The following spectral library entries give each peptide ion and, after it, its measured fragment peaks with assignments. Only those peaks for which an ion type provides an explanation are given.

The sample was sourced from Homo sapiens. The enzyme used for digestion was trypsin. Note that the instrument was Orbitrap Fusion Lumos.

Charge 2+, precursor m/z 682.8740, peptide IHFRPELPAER
175.118: 100 <y1+>
223.155: 12 <a2+>
251.150: 52 <b2+>
298.140: 17 <internal-PAE>
398.222: 19 <b3+>
455.227: 20 <y4-NH3+>
472.251: 14 <y4+>
526.327: 12 <a4+>
554.325: 22 <b4+>
585.338: 42 <y5+>
617.823: 31 <y10-NH3++>
626.336: 12 <y10++>
674.368: 38 <precursor-NH3++>
780.416: 43 <b6+>
811.432: 92 <y7+>
893.499: 31 <b7+>
950.495: 20 <y8-NH3+>
1097.573: 67 <y9-NH3+>
1190.628: 55 <b10+>
ID confidence: secure

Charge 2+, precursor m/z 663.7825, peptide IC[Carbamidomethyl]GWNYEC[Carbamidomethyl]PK
129.102: 100 <y1-H2O+>
130.086: 19 <y1-NH3+>
136.075: 69 <Imm-Y>
147.112: 44 <y1+>
159.091: 32 <Imm-W>
244.165: 32 <y2+>
246.124: 24 <a2+>
274.121: 39 <b2+>
404.200: 29 <y3+>
810.340: 34 <y6+>
996.424: 29 <y7+>
1053.447: 51 <y8+>
ID confidence: secure

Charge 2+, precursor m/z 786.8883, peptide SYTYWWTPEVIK
136.075: 31 <Imm-Y>
147.111: 21 <y1+>
159.090: 37 <Imm-W>
223.106: 58 <a2+>
227.101: 19 <internal-PE>
237.121: 16 <internal-YT-CO>
251.101: 40 <b2+>
265.118: 13 <internal-YT>
326.169: 31 <internal-PEV>
334.138: 60 <b3-H2O+>
352.147: 36 <b3+>
359.262: 14 <y3+>
585.356: 100 <y5+>
686.398: 55 <y6+>
872.480: 87 <y7+>
1058.553: 80 <y8+>
ID confidence: secure

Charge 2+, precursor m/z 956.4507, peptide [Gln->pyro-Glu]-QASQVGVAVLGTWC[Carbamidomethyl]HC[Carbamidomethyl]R
175.119: 20 <y1+>
398.167: 43 <b4+>
497.232: 45 <b5+>
554.256: 55 <b6+>
976.380: 71 <y7+>
1089.473: 74 <y8+>
1188.532: 50 <y9+>
1259.575: 100 <y10+>
1415.665: 36 <y12+>
1416.660: 54 <y12+ isotope>
ID confidence: secure